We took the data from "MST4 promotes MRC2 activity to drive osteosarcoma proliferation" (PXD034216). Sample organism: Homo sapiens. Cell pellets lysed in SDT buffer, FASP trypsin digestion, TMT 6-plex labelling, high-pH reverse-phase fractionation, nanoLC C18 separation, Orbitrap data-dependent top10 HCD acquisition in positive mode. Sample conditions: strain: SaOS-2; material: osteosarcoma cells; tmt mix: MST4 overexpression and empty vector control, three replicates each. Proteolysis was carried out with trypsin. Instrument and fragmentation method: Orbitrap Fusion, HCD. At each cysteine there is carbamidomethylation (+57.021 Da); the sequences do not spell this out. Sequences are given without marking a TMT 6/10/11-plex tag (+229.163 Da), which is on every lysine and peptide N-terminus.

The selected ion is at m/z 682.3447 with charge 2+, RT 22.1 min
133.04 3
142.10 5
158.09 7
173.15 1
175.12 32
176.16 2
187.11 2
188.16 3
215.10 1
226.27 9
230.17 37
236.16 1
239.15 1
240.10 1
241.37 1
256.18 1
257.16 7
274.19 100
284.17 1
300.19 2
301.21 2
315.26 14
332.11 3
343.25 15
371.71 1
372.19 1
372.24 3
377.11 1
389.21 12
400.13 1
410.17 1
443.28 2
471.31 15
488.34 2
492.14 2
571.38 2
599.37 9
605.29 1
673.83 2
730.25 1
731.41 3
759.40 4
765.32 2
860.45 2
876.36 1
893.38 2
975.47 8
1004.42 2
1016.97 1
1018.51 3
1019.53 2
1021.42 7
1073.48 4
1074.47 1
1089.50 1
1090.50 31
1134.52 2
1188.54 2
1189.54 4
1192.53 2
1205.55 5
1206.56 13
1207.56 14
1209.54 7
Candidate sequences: {"IQQCTDDVR": 0.99}
Formula: C52[13C]4H95N16[15N]O20S
Calculated monoisotopic mass: 1362.6765 Da
Precursor mass error: -1.2 ppm
Intensity explained: 75%
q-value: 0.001
Protein match: Coactosin-like protein (COTL1, Q14019)
Organism: Homo sapiens
Precursor neutral mass: 1362.675 Da
Order not fixed by the main ion series: none
Fragment ions: 274.19 [y2], 230.17 [whole tag], 175.12 [y1], 1090.50 [b7], 471.31 [b2], 343.25 [b1], 315.26 [a1], 389.21 [y3], 599.37 [b3], 975.47 [b6], 158.09 [y1-NH3], 1021.42 [y8], 257.16 [y2-NH3], 759.40 [b4], 1073.48 [b7-NH3], 133.04 [imm(C(cam))], 332.11 [TDD internal], 731.41 [a4], 765.32 [y6], 893.38 [y7], 492.14 [CTDD internal], 1004.42 [y8-NH3], 673.83 [precursor-NH3(2+)], 571.38 [a3], 860.45 [b5], 372.19 [y3-NH3], 377.11 [CTD internal], 605.29 [y5]